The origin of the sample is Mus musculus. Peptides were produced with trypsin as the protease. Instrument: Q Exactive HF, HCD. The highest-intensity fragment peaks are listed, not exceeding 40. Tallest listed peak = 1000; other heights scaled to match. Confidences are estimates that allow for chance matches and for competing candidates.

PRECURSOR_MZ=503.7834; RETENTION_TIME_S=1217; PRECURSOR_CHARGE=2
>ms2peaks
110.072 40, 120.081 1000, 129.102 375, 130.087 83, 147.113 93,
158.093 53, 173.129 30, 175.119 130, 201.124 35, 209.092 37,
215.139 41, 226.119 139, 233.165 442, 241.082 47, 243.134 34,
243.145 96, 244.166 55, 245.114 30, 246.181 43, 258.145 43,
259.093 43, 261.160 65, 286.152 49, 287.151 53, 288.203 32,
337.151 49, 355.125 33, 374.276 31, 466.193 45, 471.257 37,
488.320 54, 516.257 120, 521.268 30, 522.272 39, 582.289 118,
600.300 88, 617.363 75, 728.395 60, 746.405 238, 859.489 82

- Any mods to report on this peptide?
  No modification to report.

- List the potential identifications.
  FLEENKVK (99%)

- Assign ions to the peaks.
  147.113 [y1+]; 246.181 [y2+]; 374.276 [y3+]; 488.320 [y4+]; 617.363 [y5+]; 746.405 [y6+]; 859.489 [y7+]; 261.160 [b2+]; 129.102 [y1-H2O+]; 130.087 [y1-NH3+]; 728.395 [y6-H2O+]; 233.165 [a2+]; 215.139 [internal-LE-CO]; 241.082 [internal-EE-H2O]; 243.134 [internal-LE]; 243.145 [internal-NK]; 259.093 [internal-EE]; 471.257 [internal-ENKV]; 120.081 [imm. F]

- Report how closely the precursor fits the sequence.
  The theoretical m/z is 503.7820, which gives an error of +2.7 ppm.

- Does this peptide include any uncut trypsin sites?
  missed=1; after K6.